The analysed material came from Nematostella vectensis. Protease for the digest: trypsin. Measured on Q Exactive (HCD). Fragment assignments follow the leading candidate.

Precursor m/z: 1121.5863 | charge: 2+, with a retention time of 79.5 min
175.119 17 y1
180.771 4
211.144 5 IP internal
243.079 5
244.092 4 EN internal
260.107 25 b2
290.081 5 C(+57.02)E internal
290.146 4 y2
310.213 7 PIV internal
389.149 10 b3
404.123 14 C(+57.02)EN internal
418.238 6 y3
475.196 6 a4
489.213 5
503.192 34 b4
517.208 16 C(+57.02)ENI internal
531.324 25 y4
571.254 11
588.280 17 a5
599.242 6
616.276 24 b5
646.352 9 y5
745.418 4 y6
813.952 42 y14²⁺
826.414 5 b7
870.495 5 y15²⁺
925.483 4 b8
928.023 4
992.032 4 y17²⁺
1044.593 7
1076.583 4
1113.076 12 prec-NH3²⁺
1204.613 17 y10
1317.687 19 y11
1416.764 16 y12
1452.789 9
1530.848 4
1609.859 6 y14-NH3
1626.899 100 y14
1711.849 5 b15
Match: VC(+57.02)ENIPIVLC(+57.02)GNKVDIKDR
Probability: 0.99
Mods: carbamidomethylation on C2 and carbamidomethylation on C10
Chemical formula: C95H164N28O30S2
Bond coverage: 13 of 18
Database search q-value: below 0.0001
Protein match: GTP-binding nuclear protein (NEMVEDRAFT_v1g170199, A7SG05)
Position in protein: 111-129
Species: Nematostella vectensis
Measured neutral mass: 2241.158 Da
Order not shown by the fragments: V1-C2, P6-I7, C10-K13